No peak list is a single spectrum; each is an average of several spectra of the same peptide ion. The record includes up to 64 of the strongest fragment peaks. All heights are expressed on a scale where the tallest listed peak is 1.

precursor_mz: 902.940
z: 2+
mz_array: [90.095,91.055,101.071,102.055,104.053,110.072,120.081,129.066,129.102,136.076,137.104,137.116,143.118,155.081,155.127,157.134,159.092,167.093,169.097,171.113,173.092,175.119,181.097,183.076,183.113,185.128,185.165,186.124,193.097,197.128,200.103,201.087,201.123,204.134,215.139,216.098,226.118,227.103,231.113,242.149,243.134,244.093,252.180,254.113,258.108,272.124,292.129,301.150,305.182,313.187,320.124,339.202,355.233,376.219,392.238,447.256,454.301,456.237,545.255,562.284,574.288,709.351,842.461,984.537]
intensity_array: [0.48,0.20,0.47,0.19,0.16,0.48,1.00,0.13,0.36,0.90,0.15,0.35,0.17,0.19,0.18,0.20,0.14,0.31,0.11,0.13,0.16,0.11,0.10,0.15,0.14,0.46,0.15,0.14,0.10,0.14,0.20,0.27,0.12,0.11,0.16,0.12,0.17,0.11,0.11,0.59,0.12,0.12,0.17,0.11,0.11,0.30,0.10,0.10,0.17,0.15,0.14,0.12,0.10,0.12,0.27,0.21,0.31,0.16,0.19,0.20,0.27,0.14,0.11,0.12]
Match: SSSQGMGSVLNLVSTDGR[Label:13C(6)15N(4)]
Reliability: uncertain, 60%
Annotated peaks: [(101.071, "imm(Q)"), (104.053, "imm(M)"), (185.128, "y1"), (242.149, "y2"), (244.093, "b3-H2O"), (545.255, "y5"), (984.537, "y9")]

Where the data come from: Sample origin: Escherichia coli. The experiment used HCD for fragmentation.